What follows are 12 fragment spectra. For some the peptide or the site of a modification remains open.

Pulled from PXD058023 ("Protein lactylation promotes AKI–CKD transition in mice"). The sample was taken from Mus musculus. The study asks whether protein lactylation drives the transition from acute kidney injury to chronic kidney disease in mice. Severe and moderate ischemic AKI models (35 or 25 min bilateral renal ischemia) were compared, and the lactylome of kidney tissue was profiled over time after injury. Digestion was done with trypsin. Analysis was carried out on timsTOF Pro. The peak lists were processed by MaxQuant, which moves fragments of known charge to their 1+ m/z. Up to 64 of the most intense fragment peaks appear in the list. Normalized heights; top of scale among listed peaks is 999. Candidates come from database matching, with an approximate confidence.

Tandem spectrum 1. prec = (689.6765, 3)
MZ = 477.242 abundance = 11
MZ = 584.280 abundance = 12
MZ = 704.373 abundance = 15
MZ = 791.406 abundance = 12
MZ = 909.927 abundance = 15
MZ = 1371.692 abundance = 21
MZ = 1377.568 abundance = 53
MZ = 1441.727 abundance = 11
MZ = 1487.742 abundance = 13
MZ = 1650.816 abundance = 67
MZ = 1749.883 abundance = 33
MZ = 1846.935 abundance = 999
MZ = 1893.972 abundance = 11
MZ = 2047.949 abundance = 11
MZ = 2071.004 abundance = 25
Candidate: GYPVYSHTEK[GG]SNIAMQK [speculative]
Labelled peaks: y15+ = 1846.935; y13+ = 1650.816; y14+ = 1749.883; y6+ = 704.373; y12+ = 1487.742; y7+ = 791.406; y4+ = 477.242

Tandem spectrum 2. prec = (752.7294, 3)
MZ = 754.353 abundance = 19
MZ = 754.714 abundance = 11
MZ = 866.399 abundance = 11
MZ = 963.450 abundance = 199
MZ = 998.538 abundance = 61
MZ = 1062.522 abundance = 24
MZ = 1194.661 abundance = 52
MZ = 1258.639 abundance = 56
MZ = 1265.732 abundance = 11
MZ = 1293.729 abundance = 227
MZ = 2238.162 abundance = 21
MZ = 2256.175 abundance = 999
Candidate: K[Lactyl]FGKHGGTIPVVPTAEFQDR [speculative] or KFGK[Lactyl]HGGTIPVVPTAEFQDR [speculative]
The doubt is over which residue is modified.
Labelled peaks, assuming the first: p+ = 2256.175; b12+ = 1293.729; y8+ = 963.450; b9+ = 998.538; y11+ = 1258.639; b11+ = 1194.661; y9+ = 1062.522; a12+ = 1265.732; y7+ = 866.399

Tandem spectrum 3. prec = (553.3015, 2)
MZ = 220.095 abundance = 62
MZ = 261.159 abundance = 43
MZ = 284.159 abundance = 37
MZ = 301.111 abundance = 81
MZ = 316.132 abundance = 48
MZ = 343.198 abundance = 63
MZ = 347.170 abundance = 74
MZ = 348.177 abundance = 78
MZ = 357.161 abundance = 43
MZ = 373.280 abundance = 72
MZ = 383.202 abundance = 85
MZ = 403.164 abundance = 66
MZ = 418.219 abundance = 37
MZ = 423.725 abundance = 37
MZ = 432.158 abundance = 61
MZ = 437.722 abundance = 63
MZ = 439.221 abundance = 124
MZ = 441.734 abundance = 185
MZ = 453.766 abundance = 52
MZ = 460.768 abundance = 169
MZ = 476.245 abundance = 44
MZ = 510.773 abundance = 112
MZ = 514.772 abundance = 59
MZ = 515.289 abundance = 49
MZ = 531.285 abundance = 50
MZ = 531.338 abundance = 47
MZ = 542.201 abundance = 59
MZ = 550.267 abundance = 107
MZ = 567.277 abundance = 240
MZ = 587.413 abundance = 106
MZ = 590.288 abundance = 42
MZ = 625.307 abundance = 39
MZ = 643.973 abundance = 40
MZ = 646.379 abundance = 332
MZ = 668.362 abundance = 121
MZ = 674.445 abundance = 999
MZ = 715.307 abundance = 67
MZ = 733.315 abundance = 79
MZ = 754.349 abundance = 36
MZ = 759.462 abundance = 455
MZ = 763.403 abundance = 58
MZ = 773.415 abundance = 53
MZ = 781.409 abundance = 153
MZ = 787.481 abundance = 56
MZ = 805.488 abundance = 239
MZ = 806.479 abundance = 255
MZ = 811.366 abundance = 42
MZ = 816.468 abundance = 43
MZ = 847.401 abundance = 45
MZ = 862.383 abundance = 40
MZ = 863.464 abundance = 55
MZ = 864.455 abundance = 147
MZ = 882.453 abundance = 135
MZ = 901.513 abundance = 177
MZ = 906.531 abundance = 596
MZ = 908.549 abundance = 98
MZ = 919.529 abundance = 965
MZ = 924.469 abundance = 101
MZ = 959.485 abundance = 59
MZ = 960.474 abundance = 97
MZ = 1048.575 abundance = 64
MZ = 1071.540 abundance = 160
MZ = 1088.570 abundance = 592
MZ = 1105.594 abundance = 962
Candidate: GENMSK[hydroxyisobutyryl]ILK [good]
Calculated monoisotopic mass: 1104.5849 Da; Species: Mus musculus; Residues whose order the peaks leave open: none
Labelled peaks: y5+ = 674.445; y7+ = 919.529; p+ = 1105.594; y6+ = 805.488; y7-H2O+ = 901.513; y4+ = 587.413; b3+ = 301.111; b6+ = 733.315; y3+ = 373.280; b6-H2O+ = 715.307; y8+ = 1048.575; b4+ = 432.158; b8+ = 959.485; y6-H2O+ = 787.481

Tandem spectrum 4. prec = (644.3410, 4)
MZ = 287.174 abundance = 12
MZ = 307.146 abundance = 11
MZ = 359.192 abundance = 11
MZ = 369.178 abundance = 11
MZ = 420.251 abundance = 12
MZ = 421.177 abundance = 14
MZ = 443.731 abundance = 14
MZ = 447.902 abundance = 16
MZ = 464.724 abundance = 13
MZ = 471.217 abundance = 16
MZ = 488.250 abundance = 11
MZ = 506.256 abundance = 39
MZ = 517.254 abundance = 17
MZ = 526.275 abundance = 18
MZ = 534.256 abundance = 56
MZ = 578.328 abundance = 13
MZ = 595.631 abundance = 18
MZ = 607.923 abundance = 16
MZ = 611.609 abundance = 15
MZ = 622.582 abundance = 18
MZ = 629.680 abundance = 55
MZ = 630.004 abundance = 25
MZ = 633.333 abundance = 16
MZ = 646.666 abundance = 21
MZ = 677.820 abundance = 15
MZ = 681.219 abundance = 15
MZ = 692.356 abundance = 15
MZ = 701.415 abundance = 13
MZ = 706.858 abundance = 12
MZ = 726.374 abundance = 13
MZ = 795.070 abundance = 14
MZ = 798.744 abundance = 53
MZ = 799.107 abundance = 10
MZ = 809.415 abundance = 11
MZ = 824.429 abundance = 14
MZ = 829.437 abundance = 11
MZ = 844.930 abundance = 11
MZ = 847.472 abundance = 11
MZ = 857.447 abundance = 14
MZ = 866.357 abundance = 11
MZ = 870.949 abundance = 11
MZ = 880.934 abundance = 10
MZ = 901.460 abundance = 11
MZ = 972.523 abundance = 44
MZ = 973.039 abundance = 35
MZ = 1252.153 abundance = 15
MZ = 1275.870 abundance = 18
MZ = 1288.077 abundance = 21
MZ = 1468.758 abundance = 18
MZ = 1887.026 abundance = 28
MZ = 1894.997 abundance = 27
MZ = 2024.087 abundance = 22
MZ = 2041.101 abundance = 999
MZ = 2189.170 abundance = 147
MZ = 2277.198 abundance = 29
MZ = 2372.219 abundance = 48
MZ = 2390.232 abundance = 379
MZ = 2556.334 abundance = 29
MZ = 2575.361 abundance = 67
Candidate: ALDSFPGPPK[hydroxyisobutyryl]HWLFGHALEIQK [speculative]
Labelled peaks: y17+ = 2041.101; y20+ = 2390.232; b5+ = 534.256; y15+++ = 629.680; y20-H2O+ = 2372.219; y16++ = 972.523; y15+ = 1887.026; y17-NH3+ = 2024.087; y21++ = 1252.153; y6+ = 701.415; y10++ = 578.328; b4-H2O+ = 369.178

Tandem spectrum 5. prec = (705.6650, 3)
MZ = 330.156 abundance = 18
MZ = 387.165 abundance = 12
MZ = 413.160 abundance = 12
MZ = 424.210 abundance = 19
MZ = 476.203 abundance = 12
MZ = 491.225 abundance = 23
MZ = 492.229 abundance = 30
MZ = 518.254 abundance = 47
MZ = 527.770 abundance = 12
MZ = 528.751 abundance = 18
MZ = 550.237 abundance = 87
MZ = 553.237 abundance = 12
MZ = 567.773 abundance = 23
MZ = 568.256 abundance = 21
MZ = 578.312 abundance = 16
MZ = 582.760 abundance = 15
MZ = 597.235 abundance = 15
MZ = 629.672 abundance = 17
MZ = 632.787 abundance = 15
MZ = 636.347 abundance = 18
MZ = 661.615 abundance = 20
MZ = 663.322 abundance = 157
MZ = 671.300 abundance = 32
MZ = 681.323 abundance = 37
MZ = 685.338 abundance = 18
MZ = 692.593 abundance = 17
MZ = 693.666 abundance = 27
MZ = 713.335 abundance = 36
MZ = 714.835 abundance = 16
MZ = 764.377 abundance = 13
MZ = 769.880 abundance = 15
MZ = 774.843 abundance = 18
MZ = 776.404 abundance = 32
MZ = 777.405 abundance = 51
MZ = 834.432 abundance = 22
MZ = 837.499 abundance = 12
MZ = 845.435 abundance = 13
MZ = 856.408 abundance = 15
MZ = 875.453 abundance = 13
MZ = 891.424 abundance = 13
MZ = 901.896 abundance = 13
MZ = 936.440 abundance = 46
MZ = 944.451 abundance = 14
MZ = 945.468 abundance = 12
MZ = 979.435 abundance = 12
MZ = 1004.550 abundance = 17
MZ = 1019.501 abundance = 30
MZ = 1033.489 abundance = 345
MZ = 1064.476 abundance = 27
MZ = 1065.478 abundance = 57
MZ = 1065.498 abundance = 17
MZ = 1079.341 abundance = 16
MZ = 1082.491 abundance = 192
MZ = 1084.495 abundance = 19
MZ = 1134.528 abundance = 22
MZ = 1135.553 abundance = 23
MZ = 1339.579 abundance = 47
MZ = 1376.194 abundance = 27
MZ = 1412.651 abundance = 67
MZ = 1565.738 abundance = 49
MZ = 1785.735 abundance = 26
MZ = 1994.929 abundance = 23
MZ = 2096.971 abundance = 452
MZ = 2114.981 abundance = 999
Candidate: LK[Lactyl]HGYYM[Oxidation]TPC[Carbamidomethyl]ILTNC[Carbamidomethyl]R [speculative]
Labelled peaks: p+ = 2114.981; y8+ = 1033.489; b8+ = 1082.491; y5+ = 663.322; y4+ = 550.237; b8-NH3+ = 1065.478; b12+ = 1565.738; b10+ = 1339.579; y7+ = 936.440; y6+ = 776.404; b8-H2O+ = 1064.476; y9++ = 567.773; b7++ = 491.225; y9+ = 1134.528

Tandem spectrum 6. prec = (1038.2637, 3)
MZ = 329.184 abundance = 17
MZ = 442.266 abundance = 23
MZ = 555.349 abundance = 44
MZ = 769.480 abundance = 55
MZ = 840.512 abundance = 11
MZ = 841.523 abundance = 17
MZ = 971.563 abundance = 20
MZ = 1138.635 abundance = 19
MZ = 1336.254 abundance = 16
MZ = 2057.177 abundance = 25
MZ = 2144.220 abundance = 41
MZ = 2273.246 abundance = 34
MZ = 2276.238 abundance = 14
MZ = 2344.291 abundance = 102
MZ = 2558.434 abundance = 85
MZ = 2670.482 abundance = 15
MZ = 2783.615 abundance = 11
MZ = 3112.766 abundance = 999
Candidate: SIQIIK[hydroxyisobutyryl]AESPVFVQTDKPIYKPGQIVK [tentative]
Labelled peaks: p+ = 3112.766; b20+ = 2344.291; y22+ = 2558.434; b6+ = 769.480; b5+ = 555.349; y19+ = 2144.220; y20+ = 2273.246; y18+ = 2057.177; b4+ = 442.266; y17-H2O++ = 971.563; b3+ = 329.184; y23++ = 1336.254; b7+ = 840.512

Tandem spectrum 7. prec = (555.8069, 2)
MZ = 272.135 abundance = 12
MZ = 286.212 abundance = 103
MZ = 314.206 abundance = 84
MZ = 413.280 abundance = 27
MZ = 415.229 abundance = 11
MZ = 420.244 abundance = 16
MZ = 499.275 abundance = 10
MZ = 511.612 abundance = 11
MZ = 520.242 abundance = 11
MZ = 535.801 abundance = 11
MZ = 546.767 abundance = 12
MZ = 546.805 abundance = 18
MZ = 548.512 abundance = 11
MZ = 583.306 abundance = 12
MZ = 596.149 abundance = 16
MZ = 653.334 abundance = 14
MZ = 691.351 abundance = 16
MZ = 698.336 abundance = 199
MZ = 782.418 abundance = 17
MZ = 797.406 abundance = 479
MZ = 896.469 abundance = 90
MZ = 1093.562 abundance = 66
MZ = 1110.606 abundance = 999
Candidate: K[hydroxyisobutyryl]VVDYTTAK [good]
Calculated monoisotopic mass: 1109.5968 Da; Species: Mus musculus; Residues whose order the peaks leave open: T6-K9
Labelled peaks: p+ = 1110.606; y7+ = 797.406; y6+ = 698.336; a2+ = 286.212; y8+ = 896.469; b2+ = 314.206; b3+ = 413.280; p-H2O++ = 546.805; y4+ = 420.244; y5+ = 583.306

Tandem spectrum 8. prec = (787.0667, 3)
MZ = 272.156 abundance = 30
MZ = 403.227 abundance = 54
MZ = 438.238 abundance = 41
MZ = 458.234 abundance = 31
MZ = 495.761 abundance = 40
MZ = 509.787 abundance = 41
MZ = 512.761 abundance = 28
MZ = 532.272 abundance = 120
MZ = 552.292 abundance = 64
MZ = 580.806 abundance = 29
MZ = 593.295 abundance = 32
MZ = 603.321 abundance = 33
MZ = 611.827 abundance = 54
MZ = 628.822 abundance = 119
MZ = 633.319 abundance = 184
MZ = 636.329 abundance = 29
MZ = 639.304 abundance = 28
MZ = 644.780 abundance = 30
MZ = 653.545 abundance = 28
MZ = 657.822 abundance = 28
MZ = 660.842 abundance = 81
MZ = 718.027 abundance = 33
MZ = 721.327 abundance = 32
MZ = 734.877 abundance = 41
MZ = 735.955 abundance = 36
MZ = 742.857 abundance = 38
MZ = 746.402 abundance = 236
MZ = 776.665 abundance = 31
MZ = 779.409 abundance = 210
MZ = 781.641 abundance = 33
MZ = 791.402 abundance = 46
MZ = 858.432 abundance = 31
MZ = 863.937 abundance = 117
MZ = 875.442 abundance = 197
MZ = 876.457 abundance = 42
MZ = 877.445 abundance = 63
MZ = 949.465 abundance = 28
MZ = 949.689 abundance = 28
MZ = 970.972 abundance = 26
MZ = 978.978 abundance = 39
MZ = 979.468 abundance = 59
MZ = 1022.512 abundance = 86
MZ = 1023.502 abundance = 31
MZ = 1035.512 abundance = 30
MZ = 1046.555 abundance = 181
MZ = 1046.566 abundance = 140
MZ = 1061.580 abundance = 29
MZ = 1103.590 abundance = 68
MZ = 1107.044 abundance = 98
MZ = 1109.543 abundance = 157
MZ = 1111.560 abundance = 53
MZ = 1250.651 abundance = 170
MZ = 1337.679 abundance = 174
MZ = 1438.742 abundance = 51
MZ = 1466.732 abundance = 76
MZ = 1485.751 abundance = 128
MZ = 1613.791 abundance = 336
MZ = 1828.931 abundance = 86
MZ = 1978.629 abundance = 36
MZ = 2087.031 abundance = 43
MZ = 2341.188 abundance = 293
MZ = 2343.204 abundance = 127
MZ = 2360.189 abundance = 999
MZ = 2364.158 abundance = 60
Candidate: AAHK[GG]QEPGLGFSFELTEQQK [fair]
Labelled peaks: b14+ = 1613.791; y6+ = 746.402; y7+ = 875.442; y5+ = 633.319; b9+ = 1046.555; b12+ = 1337.679; b11+ = 1250.651; y9+ = 1109.543; y4+ = 532.272; y10++ = 628.822; b15++ = 863.937; b19++ = 1107.044; y8+ = 1022.512; b13-H2O+ = 1466.732; b10++ = 552.292; y3+ = 403.227; b17++ = 978.978; b13++ = 742.857; b7-H2O+ = 858.432

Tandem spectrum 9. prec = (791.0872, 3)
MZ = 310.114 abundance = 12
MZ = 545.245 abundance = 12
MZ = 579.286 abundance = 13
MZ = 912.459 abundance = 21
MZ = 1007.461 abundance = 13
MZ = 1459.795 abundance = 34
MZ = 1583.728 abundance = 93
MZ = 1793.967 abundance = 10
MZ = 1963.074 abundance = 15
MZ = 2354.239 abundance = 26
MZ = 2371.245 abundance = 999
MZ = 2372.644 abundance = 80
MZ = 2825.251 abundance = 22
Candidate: N[Deamidated]GHVGISFVPK[hydroxyisobutyryl]ETGEHLVHVK [tentative]
Labelled peaks: p+ = 2371.245; y12+ = 1459.795; b9+ = 912.459; y17+ = 1963.074; b6+ = 579.286; b3+ = 310.114

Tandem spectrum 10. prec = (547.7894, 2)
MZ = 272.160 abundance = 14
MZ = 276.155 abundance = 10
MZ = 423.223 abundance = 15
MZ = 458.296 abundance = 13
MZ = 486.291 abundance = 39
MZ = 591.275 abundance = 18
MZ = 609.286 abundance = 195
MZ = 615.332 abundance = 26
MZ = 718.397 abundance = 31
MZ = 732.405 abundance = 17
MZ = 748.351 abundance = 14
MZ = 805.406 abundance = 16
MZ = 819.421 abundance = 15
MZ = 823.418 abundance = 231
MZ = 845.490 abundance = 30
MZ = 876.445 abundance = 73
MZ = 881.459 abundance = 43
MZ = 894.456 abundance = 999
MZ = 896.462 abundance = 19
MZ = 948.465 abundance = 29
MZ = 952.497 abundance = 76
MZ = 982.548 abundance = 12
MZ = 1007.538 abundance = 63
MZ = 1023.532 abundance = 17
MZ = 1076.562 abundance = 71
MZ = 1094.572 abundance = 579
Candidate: SIAK[hydroxyisobutyryl]EGFEK [good]
Calculated monoisotopic mass: 1093.5655 Da; Species: Mus musculus; Residues whose order the peaks leave open: none
Labelled peaks: y7+ = 894.456; p+ = 1094.572; y6+ = 823.418; y5+ = 609.286; y7-H2O+ = 876.445; y8+ = 1007.538; b4+ = 486.291; b8+ = 948.465; b5+ = 615.332; y5-H2O+ = 591.275; y6-H2O+ = 805.406; y3+ = 423.223; b7+ = 819.421; b3+ = 272.160; a4+ = 458.296; y2+ = 276.155

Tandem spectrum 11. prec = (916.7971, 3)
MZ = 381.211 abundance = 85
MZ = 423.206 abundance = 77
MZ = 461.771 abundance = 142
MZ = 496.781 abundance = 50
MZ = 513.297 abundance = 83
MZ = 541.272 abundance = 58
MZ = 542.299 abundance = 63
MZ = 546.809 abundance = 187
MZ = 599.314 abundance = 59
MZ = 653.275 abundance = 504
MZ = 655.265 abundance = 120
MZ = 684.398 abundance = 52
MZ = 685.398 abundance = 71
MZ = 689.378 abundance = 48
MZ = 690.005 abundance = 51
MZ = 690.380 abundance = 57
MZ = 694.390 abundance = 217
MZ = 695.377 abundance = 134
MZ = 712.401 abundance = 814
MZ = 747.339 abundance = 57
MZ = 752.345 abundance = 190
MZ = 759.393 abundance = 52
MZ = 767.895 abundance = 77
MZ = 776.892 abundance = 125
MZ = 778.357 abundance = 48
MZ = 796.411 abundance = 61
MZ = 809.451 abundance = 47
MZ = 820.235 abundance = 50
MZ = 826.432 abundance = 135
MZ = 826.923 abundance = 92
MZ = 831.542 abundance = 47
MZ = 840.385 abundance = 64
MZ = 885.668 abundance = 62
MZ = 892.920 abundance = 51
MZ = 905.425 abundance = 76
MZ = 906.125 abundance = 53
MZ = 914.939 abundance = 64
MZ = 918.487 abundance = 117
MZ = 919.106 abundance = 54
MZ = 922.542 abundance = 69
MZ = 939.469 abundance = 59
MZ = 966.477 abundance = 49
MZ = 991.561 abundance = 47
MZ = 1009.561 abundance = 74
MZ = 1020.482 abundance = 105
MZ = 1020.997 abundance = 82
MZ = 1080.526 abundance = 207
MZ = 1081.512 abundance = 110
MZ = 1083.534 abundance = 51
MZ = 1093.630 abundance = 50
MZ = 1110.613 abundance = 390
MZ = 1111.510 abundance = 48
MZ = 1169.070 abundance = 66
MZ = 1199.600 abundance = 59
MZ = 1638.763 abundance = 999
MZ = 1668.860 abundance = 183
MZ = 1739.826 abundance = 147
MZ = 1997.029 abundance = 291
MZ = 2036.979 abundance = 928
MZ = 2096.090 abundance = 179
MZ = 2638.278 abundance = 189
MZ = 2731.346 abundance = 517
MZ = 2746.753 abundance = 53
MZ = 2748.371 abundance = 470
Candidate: QATLGAGLPISTPC[Carbamidomethyl]TTVNK[hydroxyisobutyryl]VC[Carbamidomethyl]ASGMK [tentative]
Labelled peaks: y14+ = 1638.763; y18+ = 2036.979; b8+ = 712.401; y6+ = 653.275; p+ = 2748.371; b12+ = 1110.613; b19+ = 1997.029; b8-H2O+ = 694.390; y9+ = 1080.526; y7+ = 752.345; b17+ = 1668.860; b20+ = 2096.090; y15+ = 1739.826; b8-NH3+ = 695.377; y16-NH3++ = 905.425; b11+ = 1009.561; b10+ = 922.542; b6+ = 542.299; b7+ = 599.314; y8+ = 966.477; b11-H2O+ = 991.561; b9+ = 809.451

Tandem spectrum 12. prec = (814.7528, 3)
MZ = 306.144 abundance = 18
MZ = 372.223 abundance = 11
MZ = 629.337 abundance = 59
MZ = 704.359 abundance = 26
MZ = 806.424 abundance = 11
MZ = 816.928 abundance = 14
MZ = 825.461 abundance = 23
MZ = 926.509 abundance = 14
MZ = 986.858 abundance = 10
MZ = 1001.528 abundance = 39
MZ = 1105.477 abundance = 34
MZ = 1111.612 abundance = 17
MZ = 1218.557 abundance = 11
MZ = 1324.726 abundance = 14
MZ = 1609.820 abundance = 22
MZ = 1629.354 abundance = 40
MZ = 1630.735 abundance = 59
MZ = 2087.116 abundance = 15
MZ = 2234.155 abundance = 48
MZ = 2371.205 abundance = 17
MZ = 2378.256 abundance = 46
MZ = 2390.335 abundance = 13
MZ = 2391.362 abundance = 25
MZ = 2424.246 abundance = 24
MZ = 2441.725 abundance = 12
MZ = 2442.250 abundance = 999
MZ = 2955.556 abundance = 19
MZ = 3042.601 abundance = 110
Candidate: AHM[Oxidation]GMFTELAILYSK[hydroxyisobutyryl]FKPQK [speculative] or AHM[Oxidation]GMFTELAILYSKFK[hydroxyisobutyryl]PQK [speculative] or AHMGM[Oxidation]FTELAILYSK[hydroxyisobutyryl]FKPQK [speculative]
The doubt is over which residue is modified.
Labelled peaks, assuming the first: p+ = 2442.250; y18+ = 2234.155; b10+ = 1105.477; y8+ = 1111.612; y19+ = 2371.205; y17+ = 2087.116; b11+ = 1218.557; y3+ = 372.223